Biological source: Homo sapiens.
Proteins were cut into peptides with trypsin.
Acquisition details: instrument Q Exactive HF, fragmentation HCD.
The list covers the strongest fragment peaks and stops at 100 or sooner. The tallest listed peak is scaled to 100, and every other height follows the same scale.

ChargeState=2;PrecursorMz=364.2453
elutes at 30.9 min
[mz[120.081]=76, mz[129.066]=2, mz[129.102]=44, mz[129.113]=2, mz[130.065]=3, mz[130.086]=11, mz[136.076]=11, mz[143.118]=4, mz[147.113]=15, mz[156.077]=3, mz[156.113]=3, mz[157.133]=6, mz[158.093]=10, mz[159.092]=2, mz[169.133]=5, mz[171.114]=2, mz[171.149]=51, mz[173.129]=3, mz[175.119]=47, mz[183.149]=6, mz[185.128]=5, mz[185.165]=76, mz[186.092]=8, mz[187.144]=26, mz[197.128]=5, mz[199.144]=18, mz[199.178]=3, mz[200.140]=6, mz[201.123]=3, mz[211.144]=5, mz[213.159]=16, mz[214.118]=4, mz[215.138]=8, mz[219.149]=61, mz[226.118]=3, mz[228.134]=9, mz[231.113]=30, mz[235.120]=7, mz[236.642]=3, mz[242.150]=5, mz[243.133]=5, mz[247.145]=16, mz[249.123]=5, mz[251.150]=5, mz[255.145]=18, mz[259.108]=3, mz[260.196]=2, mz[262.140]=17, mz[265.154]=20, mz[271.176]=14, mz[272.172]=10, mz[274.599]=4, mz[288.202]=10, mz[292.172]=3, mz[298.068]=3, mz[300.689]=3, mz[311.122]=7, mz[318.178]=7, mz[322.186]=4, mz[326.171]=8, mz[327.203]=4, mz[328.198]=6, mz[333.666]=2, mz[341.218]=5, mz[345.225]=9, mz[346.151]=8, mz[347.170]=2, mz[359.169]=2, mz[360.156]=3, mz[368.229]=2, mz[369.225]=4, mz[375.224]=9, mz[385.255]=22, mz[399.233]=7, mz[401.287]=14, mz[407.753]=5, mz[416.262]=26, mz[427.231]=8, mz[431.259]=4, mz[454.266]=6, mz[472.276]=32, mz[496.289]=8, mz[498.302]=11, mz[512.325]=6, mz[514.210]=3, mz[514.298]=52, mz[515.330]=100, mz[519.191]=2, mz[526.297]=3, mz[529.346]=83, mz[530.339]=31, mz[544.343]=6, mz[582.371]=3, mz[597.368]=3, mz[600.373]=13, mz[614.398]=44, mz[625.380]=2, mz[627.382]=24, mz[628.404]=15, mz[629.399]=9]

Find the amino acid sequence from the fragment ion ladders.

At charge 2+, a precursor m/z of 364.2453 gives a neutral mass of 726.476 Da.

y ladder, read from the C-terminal end, beginning with water plus a proton (19.018):
y1 175.119: +156.101 = R
y2 288.202: +113.083 = L/I
y3 345.225: +57.023 = G
y4 416.262: +71.037 = A
y5 529.346: +113.084 = L/I
The last y ion falls 198.14 short of MH+, which corresponds to perhaps V + V

These steps get as far as {198.14}LAGLR, leaving the gaps open. Each L may be isoleucine.

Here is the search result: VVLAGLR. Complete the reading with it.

198.14 Da is VV, whose residues add up to 198.137.
The peptide's calculated mass is 726.475 Da.

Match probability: 99%
Ion assignments: imm. R = 129.113 | y1-NH3 = 158.093 | a2 = 171.149 | y1 = 175.119 | b2 = 199.144 | internal-LAG = 242.150 | y2-NH3 = 271.176 | y2 = 288.202 | y3-NH3 = 328.198 | internal-VLAG = 341.218 | y3 = 345.225 | y4-NH3 = 399.233 | y4 = 416.262 | y5 = 529.346